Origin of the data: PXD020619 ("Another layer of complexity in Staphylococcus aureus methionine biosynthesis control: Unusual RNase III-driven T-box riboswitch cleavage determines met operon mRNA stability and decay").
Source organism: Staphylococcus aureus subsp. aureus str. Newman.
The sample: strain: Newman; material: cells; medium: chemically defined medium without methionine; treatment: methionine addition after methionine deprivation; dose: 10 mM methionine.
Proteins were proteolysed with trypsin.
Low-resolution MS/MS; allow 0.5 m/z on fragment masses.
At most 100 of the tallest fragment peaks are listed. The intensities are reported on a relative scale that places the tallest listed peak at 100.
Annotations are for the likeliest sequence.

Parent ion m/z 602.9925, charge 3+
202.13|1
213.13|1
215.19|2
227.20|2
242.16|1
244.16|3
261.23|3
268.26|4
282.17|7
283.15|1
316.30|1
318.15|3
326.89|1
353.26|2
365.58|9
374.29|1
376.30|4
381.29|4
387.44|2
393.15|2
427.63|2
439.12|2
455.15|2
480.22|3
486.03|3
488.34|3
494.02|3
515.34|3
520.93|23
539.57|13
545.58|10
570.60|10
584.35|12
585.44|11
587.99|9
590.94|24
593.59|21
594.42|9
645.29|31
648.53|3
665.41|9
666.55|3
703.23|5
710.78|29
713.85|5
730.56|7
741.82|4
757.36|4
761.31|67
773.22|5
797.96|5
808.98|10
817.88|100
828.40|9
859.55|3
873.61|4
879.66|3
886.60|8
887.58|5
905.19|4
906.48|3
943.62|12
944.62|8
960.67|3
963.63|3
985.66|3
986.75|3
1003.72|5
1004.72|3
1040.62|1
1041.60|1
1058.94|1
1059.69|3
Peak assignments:
  268.26 b3-H2O+
  365.58 y6++
  539.57 b10++
  587.99 b11++ or y10-H2O++
  645.29 y11++
  710.78 y12++
  730.56 y6+
  761.31 y13++
  808.98 y14-H2O++
  817.88 y14++
  828.40 y7-NH3+
Best candidate: ATLTMPAYIDPENVK[+8.0142]K[+8.0142]
Assignment confidence: probable, 85%
Mods: a heavy SILAC label on K15 and a heavy SILAC label on K16 | Chemical formula: C68[13C]12H131N15[15N]4O25S | Calculated monoisotopic mass: 1805.9568 Da | Precursor error: -0.6 ppm | Bonds covered: 5 of 15 | Measured neutral mass: 1805.956 Da